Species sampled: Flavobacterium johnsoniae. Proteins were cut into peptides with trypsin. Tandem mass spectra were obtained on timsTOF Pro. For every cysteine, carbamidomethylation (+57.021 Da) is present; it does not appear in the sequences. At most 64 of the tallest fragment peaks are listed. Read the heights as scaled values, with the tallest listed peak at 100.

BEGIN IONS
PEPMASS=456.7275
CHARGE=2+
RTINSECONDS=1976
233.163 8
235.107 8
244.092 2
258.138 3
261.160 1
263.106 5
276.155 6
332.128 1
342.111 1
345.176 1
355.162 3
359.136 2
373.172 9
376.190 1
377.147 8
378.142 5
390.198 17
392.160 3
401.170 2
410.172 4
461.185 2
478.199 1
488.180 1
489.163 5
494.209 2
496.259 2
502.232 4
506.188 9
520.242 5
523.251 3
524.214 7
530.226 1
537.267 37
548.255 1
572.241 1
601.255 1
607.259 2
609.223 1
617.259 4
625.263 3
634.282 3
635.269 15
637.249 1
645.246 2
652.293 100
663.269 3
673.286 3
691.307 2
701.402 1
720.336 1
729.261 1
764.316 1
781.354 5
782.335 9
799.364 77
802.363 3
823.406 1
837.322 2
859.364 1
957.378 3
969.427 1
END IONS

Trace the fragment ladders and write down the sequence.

The neutral mass is 911.440 Da for the 2+ precursor at m/z 456.7275.

We read the y series from the C-terminus, starting from water plus a proton (19.018):
y2 276.155: +257.137 = possibly E + K, or R + T (order not shown)
y3 390.198: +114.043 = N
y4 537.267: +147.069 = F
y5 652.293: +115.026 = D
y6 799.364: +147.071 = F
Subtracting the last y ion from MH+: 113.08 = L/I

Stepping through the b ions from the N-terminus, beginning from a proton (1.007):
b2 261.160: +260.153 = possibly F + L/I (order not shown)
b3 376.190: +115.030 = D
b4 523.251: +147.061 = F
Taking water and the last b ion from MH+ leaves 371.19 = a gap of unknown composition

These steps get as far as LFDFN(257.137 Da), leaving the gaps open. L stands for leucine or isoleucine, which have the same mass.

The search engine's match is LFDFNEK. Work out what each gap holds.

EK accounts for the 257.137 gap (calc. 257.138).
Calculated mass 911.439 Da; observed 911.440 Da.

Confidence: secure, 99%
Interpreted peaks: 233.16 (a2+), 244.09 (int(NE)), 261.16 (b2+), 276.16 (y2+), 373.17 (y3-NH3+), 376.19 (b3+), 377.15 (int(DFN)), 390.20 (y3+), 410.17 (int(FDF)), 506.19 (int(DFNE)), 520.24 (y4-NH3+), 523.25 (b4+), 524.21 (int(FDFN)), 537.27 (y4+), 634.28 (y5-H2O+), 635.27 (y5-NH3+), 652.29 (y5+), 781.35 (y6-H2O+), 782.34 (y6-NH3+), 799.36 (y6+)